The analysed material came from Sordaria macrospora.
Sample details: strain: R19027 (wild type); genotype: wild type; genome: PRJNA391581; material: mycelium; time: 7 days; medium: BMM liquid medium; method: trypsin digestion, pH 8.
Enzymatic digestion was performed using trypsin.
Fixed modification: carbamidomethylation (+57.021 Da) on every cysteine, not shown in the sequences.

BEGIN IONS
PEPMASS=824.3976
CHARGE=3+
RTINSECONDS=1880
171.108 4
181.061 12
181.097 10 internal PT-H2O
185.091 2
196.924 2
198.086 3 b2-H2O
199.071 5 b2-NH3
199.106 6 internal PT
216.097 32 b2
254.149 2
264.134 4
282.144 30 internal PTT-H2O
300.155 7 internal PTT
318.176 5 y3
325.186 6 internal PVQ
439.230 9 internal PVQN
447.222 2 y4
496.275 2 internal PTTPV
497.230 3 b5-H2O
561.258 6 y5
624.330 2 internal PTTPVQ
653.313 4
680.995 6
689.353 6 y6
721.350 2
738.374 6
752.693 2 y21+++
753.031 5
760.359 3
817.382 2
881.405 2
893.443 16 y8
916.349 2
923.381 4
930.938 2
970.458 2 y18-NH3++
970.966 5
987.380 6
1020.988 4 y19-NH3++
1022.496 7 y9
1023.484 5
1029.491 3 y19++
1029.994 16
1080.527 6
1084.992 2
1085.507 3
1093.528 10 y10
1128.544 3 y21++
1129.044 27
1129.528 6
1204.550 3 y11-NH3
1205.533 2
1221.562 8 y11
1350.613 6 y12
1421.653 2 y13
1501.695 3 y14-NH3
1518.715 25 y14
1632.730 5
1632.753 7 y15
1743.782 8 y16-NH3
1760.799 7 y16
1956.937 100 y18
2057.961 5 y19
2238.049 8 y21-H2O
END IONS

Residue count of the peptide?
23 residues in total.

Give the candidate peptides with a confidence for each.
SQPTTPVQNPAEQAEGFKNEGNK, probability 99%